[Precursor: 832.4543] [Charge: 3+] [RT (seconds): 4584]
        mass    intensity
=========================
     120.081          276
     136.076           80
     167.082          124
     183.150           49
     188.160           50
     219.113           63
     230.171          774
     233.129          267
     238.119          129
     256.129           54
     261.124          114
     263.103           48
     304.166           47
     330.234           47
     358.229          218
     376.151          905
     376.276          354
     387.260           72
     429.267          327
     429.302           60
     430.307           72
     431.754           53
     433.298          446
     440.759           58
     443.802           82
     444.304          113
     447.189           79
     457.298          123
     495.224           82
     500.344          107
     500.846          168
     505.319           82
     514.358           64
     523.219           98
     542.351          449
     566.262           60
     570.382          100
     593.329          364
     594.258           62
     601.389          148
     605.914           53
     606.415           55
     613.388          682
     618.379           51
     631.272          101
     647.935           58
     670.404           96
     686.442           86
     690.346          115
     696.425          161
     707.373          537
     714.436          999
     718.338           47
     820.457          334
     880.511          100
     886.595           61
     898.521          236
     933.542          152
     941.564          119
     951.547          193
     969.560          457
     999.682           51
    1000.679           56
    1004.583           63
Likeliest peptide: [+229.1629]-QALATPSAPYDFALLNC[+57.0215]GK[+229.1629] (firm)
Calculated monoisotopic mass: 2494.3296 Da | Error: +4.6 ppm | Explained intensity: 81% | Bond coverage: 14 of 18 | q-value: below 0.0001 | Species: Mus musculus | Observed mass: 2494.341 Da
Matched peaks: 376.276 y(1) | 433.298 y(2) | 593.329 y(3) | 707.373 y(4) | 820.457 y(5) | 933.542 y(6) | 1004.583 y(7) | 358.229 b(1) | 429.267 b(2) | 542.351 b(3) | 613.388 b(4) | 714.436 b(5) | 898.521 b(7) | 969.560 b(8) | 690.346 y(4)-NH3 | 696.425 b(5)-H2O | 880.511 b(7)-H2O | 951.547 b(8)-H2O | 330.234 a(1) | 514.358 a(3) | 686.442 a(5) | 941.564 a(8) | 219.113 internal-FA | 233.129 internal-PY-CO | 238.119 internal-PSA-H2O | 256.129 internal-PSA | 261.124 internal-PY | 263.103 internal-DF | 376.151 internal-PYD | 447.189 internal-APYD | 523.219 internal-PYDF | 594.258 internal-PYDFA | 631.272 internal-PSAPYD | 120.081 Imm-F | 136.076 Imm-Y | 230.171 tag ion

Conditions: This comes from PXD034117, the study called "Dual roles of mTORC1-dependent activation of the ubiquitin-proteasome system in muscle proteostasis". Sample source (organism): Mus musculus. The sample: material: skeletal muscle. The digestion used trypsin. Note that the instrument was Q Exactive HF.